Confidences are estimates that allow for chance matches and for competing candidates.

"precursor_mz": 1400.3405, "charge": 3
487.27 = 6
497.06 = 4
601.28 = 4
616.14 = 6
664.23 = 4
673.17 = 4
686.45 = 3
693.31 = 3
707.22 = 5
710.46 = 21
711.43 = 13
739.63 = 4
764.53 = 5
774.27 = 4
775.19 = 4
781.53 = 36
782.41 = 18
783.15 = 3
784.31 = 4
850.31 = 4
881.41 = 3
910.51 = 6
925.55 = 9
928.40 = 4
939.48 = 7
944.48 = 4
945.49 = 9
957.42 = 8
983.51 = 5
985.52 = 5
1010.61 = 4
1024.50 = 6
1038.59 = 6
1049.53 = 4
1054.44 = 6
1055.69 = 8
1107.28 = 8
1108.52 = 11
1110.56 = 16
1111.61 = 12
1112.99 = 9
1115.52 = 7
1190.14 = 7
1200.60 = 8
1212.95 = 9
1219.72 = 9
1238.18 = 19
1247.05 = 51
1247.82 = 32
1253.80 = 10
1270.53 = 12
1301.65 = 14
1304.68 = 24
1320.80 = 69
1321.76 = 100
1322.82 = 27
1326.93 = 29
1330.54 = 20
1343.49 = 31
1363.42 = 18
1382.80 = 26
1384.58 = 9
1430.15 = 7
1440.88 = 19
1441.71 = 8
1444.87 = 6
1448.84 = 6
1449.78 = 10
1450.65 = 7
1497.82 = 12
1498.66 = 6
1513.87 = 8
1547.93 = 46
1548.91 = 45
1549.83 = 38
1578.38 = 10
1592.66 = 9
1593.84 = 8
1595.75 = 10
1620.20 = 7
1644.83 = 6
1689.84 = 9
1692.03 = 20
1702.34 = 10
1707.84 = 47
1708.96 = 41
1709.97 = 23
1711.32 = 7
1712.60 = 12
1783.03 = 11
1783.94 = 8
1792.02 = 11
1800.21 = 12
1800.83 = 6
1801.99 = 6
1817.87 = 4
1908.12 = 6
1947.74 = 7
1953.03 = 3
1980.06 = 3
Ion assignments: 1320.80 y11, 1247.05 y22^2, 1707.84 b15, 1547.93 y13, 1548.91 y13 isotope, 1708.96 b15 isotope, 781.53 y6, 1326.93 b24^2, 710.46 y5, 782.41 y6 isotope, 1110.56 y9 or y19^2, 711.43 y5 isotope, 1800.21 y32^2, 1689.84 b15-H2O, 925.55 b8, 1200.60 y32^3, 1513.87 y27-H2O^2, 1448.84 y12, 910.51 y7, 601.28 b5, 1010.61 y17^2, 1980.06 b18
First choice: NPFNKPNIETGENHN[Deamidated]GQSISNENDVKPISIEAPQFYR 25% or NPFNKPNIETGENHNGQSISNENDVKPISIEAPQ[Deamidated]FYR 25% or NPFNKPNIETGENHNGQ[Deamidated]SISNENDVKPISIEAPQFYR 5%
Neutral mass: 4198.000 Da

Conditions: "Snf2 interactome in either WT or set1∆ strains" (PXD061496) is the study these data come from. This sample is of Saccharomyces cerevisiae origin. Sample conditions: material: Snf2-GFP affinity purification; extract: GFP nanobody pull-down, in-gel trypsin digest. The digesting enzyme was trypsin. Instrument = Orbitrap Fusion. Fragment masses are of low resolution, good to about 0.5 m/z.